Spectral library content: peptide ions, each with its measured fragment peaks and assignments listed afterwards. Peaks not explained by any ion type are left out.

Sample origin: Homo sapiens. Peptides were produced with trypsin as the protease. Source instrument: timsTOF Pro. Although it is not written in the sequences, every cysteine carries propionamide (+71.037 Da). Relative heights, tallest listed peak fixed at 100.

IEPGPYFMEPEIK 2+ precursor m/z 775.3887
397.2119, 3 b4
486.2926, 5 y4
562.2650, 5 int PGPYF
645.3087, 5 y11-H2O++
693.3065, 4 int PGPYFM
718.8463, 4 y12++
746.3737, 5 y6
893.4446, 6 y7
1153.5591, 20 y9
1210.5698, 8 y10
1307.6339, 100 y11
1418.6665, 2 y12-H2O
Match confidence: almost certain, 99%

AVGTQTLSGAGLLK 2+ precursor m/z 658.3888
269.1265, 4 int GTQ-H2O
287.1346, 12 int GTQ
311.1716, 8 b4-H2O
329.1826, 11 b4
430.3050, 12 y4
439.2287, 14 b5-H2O
501.3408, 5 y5
535.8137, 4 y11-H2O++
536.3120, 6 y11-NH3++
540.2781, 8 b6-H2O
558.2911, 6 b6
558.3586, 38 y6
622.8689, 4 y13++
627.3823, 5 y7-H2O
645.3945, 97 y7
671.3701, 4 b7
758.4760, 81 y8
841.5173, 6 y9-H2O
859.5256, 100 y9
869.4525, 6 b10-NH3
886.4597, 4 b10
969.5832, 12 y10-H2O
970.5621, 25 y10-NH3
987.5830, 53 y10
1127.6406, 45 y12-H2O
1145.6505, 72 y12
1226.7234, 10 y13-H2O
Match confidence: almost certain, 99%

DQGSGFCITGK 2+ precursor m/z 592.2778
244.0934, 3 b2
287.1759, 4 y3-H2O
301.1131, 5 b3
305.1793, 22 y3
349.1491, 4 int GSGF
418.2640, 16 y4
583.7630, 13 p-NH3++
739.3802, 7 y6
796.4018, 24 y7
883.4339, 21 y8
922.4431, 12 y9-H2O
940.4571, 49 y9
980.4275, 6 b9
1183.5404, 100 p
Match confidence: almost certain, 99%

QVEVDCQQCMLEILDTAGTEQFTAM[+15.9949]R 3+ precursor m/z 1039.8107
393.1894, 16 y3
494.2408, 33 y4
555.2499, 25 y10-H2O++
641.3060, 30 y5
663.2949, 15 y12-H2O++
769.3678, 53 y6
898.4070, 32 y7
984.4064, 15 b8-NH3
999.4547, 30 y8
1001.4457, 16 b8
1056.4779, 100 y9
1127.5226, 21 y10
1175.4828, 15 b9
1306.5143, 25 b10
1343.5741, 11 y12
1419.6074, 13 b11
1456.6619, 13 y13
1548.6400, 71 b12
Match confidence: almost certain, 99%